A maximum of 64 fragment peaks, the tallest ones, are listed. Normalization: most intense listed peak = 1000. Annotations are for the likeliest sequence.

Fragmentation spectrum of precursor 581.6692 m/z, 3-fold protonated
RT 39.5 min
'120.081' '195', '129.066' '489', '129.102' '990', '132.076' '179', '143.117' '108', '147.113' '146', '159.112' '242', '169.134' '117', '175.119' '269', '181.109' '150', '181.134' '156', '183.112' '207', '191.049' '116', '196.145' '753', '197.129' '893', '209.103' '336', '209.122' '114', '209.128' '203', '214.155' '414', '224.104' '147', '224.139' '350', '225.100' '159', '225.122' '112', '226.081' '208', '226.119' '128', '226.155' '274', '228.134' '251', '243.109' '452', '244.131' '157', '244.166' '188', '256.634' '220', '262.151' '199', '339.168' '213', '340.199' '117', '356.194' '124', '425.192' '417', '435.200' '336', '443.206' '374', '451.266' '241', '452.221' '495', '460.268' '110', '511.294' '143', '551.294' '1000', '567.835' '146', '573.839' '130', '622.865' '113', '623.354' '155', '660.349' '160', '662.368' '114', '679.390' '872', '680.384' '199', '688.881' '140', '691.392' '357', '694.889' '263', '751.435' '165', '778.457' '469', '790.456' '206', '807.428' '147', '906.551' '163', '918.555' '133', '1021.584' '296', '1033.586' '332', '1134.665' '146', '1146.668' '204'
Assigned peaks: [(175.119, "y1 +R"), (262.151, "y2 +S"), (691.392, "y5 +KVW(+15.99)"), (790.456, "y6 +V"), (918.555, "y7 +K"), (1033.586, "y8 +D"), (1146.668, "y9 +I"), (573.839, "y9(2+)"), (694.889, "y11(2+) +NQ"), (751.435, "y12(2+) +L"), (224.104, "y3-NH3(2+)"), (224.139, "b2-H2O"), (225.122, "b2-NH3"), (451.266, "b4-H2O"), (807.428, "b7-H2O"), (214.155, "a2"), (356.194, "internal-LNQ")]
Peptide call: QILNQIDKVKVW(+15.99)SR
Confidence: 70%

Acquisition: Organism: Rattus rattus. Experimental condition: material: limb bone; extract: acid-insoluble guanidine hydrochloride extract. Cleavage enzyme: trypsin. Note that the instrument was Q Exactive HF.